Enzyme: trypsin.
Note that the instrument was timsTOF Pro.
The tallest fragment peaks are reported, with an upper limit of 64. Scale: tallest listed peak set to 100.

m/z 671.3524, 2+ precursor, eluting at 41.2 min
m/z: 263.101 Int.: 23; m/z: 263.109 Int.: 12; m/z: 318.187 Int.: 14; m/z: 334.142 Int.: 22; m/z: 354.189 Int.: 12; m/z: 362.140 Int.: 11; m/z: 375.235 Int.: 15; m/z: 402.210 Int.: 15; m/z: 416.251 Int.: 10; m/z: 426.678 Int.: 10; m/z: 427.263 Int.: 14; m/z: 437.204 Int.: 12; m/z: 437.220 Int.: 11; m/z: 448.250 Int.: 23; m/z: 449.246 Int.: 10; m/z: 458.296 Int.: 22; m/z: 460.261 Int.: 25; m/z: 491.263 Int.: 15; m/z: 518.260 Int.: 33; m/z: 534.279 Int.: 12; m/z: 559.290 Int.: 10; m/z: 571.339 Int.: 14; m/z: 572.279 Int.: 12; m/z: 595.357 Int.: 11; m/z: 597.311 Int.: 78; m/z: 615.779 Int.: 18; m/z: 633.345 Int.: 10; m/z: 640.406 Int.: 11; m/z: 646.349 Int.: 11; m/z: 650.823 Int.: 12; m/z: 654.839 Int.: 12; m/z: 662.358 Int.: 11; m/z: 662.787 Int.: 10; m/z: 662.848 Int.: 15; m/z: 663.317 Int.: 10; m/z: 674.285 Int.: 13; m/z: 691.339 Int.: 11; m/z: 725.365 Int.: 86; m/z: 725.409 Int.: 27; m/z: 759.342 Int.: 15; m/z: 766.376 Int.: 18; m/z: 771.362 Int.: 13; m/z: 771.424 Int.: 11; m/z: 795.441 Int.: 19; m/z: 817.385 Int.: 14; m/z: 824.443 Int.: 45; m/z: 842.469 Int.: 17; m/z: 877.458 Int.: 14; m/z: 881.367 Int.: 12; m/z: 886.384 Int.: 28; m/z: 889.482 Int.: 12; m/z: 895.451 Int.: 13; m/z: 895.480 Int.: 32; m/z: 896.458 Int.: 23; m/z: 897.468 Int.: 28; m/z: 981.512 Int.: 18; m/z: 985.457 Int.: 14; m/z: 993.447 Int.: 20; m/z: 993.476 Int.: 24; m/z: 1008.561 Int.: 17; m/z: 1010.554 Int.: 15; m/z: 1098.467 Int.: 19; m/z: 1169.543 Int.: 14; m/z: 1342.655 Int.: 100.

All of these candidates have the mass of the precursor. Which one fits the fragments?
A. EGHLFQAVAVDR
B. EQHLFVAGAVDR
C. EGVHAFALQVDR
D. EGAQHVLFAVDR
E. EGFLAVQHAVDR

E, namely EGFLAVQHAVDR. The b and y ions that match come to 2 for A, 1 for B, 1 for C, 1 for D and 9 for E.

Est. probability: 0.99
Annotated peaks: y(6) 725.365, y(5) 597.311, y(7) 824.443, b(5) 518.260, y(8) 895.480, y(4) 460.261, y(8) 2+ 448.250, b(3) 334.142, y(9) 1008.561, prec-NH3 2+ 662.848, y(8)-H2O 877.458, y(6)-H2O 2+ 354.189, prec-H2O 2+ 662.358